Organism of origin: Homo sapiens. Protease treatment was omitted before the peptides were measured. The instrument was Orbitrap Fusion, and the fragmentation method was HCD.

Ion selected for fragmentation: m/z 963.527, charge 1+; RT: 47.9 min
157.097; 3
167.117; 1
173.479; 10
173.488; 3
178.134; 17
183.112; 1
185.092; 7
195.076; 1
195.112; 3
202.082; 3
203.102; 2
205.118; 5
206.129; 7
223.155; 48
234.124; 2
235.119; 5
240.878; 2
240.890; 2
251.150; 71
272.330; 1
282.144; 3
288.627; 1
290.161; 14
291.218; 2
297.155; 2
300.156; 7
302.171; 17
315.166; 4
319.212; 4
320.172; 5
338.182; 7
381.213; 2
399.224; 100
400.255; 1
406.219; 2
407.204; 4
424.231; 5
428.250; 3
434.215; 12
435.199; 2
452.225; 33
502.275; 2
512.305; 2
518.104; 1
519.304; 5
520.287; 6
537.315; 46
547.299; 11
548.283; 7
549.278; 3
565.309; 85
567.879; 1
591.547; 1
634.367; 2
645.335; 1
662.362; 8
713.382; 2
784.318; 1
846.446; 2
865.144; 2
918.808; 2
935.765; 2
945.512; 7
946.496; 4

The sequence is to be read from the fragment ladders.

The precursor sits at m/z 963.527 with charge 1+, so the neutral mass is 962.520 Da.

y ladder, starting at 19.018 for water plus a proton, read from the C-terminus:
y2 205.118: +186.100 = a mass that would fit S + V
y3 302.171: +97.053 = P
y4 399.224: +97.053 = P
y5 512.305: +113.081 = L/I
y7 713.382: +201.077 = a mass that would fit N + S
From: last y ion; to: whole peptide (MH+); difference: 250.15 = a mass that would fit H + L/I

Here is the b series, read from the N-terminus and starting from a proton (1.007):
b2 251.150: +250.143 = a mass that would fit H + L/I
b3 338.182: +87.032 = S
b4 452.225: +114.043 = N
b5 565.309: +113.084 = L/I
b6 662.362: +97.053 = P
b8 846.446: +184.084 = a mass that would fit P + S
Gap between the last b ion and the whole peptide (MH+, less water): 99.07 = V

From b 846.446, y 205.118 and the neutral mass: 87.03 = S

What the steps support is {250.143}SNLPPSV; they leave the rest open. Read L as L or I.

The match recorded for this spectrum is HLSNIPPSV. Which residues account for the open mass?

HL weighs 250.143, for the gap of 250.143.
The whole peptide comes to 962.519 Da, against 962.520 measured.

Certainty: 99%
Peak assignments: 205.118 y2; 302.171 y3; 399.224 y4; 512.305 y5; 713.382 y7; 251.150 b2; 338.182 b3; 452.225 b4; 565.309 b5; 662.362 b6; 846.446 b8; 381.213 y4-18; 434.215 b4-18; 435.199 b4-17; 547.299 b5-18; 548.283 b5-17; 645.335 b6-17; 223.155 a2; 424.231 a4; 537.315 a5; 634.367 a6; 945.512 p-18; 946.496 p-17; 157.097 internal PS-28; 167.117 internal PP-28; 185.092 internal PS; 195.112 internal PP; 202.082 internal SN; 282.144 internal PPS; 297.155 internal LSN-18; 315.166 internal LSN; 428.250 internal LSNI